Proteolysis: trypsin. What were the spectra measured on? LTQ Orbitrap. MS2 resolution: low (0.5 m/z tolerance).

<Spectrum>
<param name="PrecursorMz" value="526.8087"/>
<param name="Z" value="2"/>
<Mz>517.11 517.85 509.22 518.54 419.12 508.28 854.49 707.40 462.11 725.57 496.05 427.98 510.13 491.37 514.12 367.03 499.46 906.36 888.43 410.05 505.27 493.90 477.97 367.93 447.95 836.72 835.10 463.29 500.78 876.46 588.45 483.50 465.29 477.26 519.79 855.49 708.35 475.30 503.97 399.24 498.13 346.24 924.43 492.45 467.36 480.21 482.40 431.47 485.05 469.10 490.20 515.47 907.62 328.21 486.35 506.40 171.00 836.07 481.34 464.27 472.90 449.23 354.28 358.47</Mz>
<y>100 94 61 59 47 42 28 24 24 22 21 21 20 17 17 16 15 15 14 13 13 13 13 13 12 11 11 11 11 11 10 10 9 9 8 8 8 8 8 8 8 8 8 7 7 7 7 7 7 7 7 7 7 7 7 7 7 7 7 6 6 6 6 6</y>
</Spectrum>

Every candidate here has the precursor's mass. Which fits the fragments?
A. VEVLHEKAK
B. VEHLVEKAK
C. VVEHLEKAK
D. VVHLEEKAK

C (VVEHLEKAK).

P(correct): 99%
Ion assignments: y3 = 346.24; y7(2+) = 427.98; b4 = 465.29; y4 = 475.30; y8(2+) = 477.26; precursor-18(2+) = 517.85; y5 = 588.45; b6 = 707.40; b6+i = 708.35; y6 = 725.57; y7 = 854.49; y7+i = 855.49; b8-18 = 888.43; b8 = 906.36